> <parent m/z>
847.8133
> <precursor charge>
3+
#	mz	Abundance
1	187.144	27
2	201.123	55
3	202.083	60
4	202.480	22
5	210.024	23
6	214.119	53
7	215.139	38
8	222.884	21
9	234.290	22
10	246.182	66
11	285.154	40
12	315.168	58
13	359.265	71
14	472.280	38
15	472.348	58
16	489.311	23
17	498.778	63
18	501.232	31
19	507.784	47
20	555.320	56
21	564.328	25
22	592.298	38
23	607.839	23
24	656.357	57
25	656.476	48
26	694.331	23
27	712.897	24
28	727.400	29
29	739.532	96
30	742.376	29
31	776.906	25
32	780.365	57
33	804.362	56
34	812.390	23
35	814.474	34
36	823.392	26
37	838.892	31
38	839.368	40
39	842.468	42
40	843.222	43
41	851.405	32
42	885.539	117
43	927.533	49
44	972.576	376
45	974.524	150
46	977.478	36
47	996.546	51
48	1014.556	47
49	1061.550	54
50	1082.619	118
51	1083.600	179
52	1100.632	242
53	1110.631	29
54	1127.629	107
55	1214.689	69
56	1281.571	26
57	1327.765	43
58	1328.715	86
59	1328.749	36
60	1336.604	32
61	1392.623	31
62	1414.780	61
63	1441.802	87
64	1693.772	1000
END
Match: (cam)-KKVGNTELSISNLQSADQVLLVK
How sure: very weak, 35%
Also possible: KKVGNTE(cam)LSISNLQSADQVLLVK (very weak, 20%); KK(cam)VGNTELSISNLQSADQVLLVK (very weak, 5%); K(cam)KVGNTELSISNLQSADQVLLVK (very weak, 5%)
Too few site-determining ions to place the modification firmly.
Observed mass: 2540.418 Da
Matched peaks, assuming the first: y_9 (972.576), y_10 (1100.632), y_10-NH3 (1083.600), y_10-H2O (1082.619), y_8 (885.539), b_10 (1127.629), b_13 (1441.802), b_12 (1328.715), y_3 (359.265), b_11 (1214.689), y_2 (246.182), b_9-H2O++ (498.778), y_13 (1414.780), int. SN (202.083), int. ISN (315.168), y_4 (472.348), b_12-NH3++ (656.357), b_10-H2O++ (555.320), int. LS (201.123), b_9-H2O (996.546), b_8 (927.533), b_9++ (507.784), b_9 (1014.556), y_12 (1327.765), b_10-NH3 (1110.631), b_14-NH3++ (776.906), b_10++ (564.328), b_13-NH3++ (712.897), b_11++ (607.839)

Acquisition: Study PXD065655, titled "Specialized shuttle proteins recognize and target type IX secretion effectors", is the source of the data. Species: Flavobacterium johnsoniae. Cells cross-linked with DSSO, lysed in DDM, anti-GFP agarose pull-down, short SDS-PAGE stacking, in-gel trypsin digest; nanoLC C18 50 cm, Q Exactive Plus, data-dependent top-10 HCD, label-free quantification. Digestion protease: trypsin. Recorded on Q Exactive Plus. Fragments with a clear isotope pattern were recalculated as singly charged ions.